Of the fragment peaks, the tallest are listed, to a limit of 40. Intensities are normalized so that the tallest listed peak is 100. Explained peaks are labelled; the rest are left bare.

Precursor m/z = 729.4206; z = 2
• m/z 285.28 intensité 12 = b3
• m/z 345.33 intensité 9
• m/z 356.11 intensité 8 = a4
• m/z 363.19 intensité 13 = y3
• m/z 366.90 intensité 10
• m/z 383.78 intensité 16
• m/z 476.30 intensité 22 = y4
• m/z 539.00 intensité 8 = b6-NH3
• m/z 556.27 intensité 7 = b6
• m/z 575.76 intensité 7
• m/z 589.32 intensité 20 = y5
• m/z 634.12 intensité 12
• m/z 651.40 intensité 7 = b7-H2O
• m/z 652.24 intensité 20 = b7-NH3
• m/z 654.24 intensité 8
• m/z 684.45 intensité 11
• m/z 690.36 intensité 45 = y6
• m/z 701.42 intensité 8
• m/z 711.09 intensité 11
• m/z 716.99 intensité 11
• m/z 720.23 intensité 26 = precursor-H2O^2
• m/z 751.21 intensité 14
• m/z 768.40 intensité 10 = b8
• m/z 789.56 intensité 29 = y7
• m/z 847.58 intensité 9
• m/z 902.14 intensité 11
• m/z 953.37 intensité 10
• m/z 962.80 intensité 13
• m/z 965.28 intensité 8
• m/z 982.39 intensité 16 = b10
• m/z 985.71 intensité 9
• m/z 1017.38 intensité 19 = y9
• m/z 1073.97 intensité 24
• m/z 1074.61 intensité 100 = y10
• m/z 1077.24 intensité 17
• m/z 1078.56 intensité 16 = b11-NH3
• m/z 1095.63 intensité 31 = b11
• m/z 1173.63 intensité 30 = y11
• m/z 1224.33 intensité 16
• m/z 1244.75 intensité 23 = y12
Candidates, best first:
1. VNAVGDLVTLIESK, probability 90%
PTMs: none
Monoisotopic mass: 1456.8137 Da
Share of listed intensity explained: 66%
Bonds covered: 10 of 13
Protein: Acyl carrier protein (acpP_1, A0A136WC21)
Taxon: Anaerotignum neopropionicum
Measured neutral mass: 1456.827 Da
Order not shown by the fragments: V1-N2, E12-K14

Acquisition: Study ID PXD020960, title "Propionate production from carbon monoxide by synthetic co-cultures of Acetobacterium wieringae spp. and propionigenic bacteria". The study covers Acetobacterium wieringae and Anaerotignum neopropionicum DSM 3847. The study asks how a synthetic co-culture of the carboxydotrophic acetogen Acetobacterium wieringae strain JM and the propionigenic Anaerotignum neopropionicum converts carbon monoxide into propionate. Co-cultures grown on CO with acetate were sampled for proteomics at the acetogenic phase (day 4) and at later propionigenic phases (days 11 and 15); gel lanes were cut into slices and measured separately. Recorded for this sample: strain: Acetobacterium wieringae strain JM + Anaerotignum neopropionicum DSM 3847; material: cell pellet; treatment: carbon monoxide with 20 mM acetate; medium: basal medium with 1 mM formate, 0.1 g/L yeast extract, 20 mM acetate, CO/N2/CO2 (50:30:20) headspace; time: day 15; extract: SDS lysate, in-gel trypsin digest; fraction: gel slice 2. The digest was prepared with trypsin. Acquisition: CID on LTQ Orbitrap. Fragment tolerance: 0.5 m/z.